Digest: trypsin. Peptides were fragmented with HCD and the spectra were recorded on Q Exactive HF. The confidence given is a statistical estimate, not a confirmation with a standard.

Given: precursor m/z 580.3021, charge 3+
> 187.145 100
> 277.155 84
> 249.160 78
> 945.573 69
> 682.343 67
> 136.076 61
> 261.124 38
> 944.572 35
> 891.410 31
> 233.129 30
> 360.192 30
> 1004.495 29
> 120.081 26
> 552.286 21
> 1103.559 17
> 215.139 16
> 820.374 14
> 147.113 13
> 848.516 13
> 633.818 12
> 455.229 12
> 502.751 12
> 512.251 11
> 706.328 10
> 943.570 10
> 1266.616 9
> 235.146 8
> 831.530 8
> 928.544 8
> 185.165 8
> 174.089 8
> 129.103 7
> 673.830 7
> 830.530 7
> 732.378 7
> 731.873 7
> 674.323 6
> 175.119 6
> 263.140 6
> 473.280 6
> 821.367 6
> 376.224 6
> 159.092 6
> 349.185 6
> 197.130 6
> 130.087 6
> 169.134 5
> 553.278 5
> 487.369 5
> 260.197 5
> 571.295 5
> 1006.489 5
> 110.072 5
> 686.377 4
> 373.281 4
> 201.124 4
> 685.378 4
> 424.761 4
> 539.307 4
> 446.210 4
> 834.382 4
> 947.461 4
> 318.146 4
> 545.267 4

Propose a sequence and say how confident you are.
IYVPYVIANH[Carbamidomethyl]YSSR
Confidence: 0.90

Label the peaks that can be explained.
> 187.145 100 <?>
> 277.155 84 <b2>
> 249.160 78 <a2>
> 945.573 69 <?>
> 682.343 67 <y11^2>
> 136.076 61 <imm(Y)>
> 261.124 38 <int PY>
> 944.572 35 <?>
> 891.410 31 <y7>
> 233.129 30 <int PY-CO>
> 360.192 30 <int YVP>
> 1004.495 29 <y8>
> 120.081 26 <?>
> 552.286 21 <y9^2>
> 1103.559 17 <y9>
> 215.139 16 <?>
> 820.374 14 <y6>
> 147.113 13 <?>
> 848.516 13 <?>
> 633.818 12 <y10^2>
> 455.229 12 <y11^3>
> 502.751 12 <y8^2>
> 512.251 11 <y4>
> 706.328 10 <y5>
> 943.570 10 <?>
> 1266.616 9 <y10>
> 235.146 8 <int YV-CO>
> 831.530 8 <?>
> 928.544 8 <?>
> 185.165 8 <?>
> 174.089 8 <?>
> 129.103 7 <?>
> 673.830 7 <y11-NH3^2>
> 830.530 7 <?>
> 732.378 7 <y12^2 13C>
> 731.873 7 <y12^2>
> 674.323 6 <?>
> 175.119 6 <y1>
> 263.140 6 <int YV>
> 473.280 6 <b4>
> 821.367 6 <?>
> 376.224 6 <b3>
> 159.092 6 <?>
> 349.185 6 <y3>
> 197.130 6 <int VP>
> 130.087 6 <?>
> 169.134 5 <int VP-CO>
> 553.278 5 <?>
> 487.369 5 <?>
> 260.197 5 <?>
> 571.295 5 <?>
> 1006.489 5 <?>
> 110.072 5 <imm(H)>
> 686.377 4 <?>
> 373.281 4 <?>
> 201.124 4 <?>
> 685.378 4 <?>
> 424.761 4 <?>
> 539.307 4 <?>
> 446.210 4 <y7^2>
> 834.382 4 <?>
> 947.461 4 <?>
> 318.146 4 <?>
> 545.267 4 <?>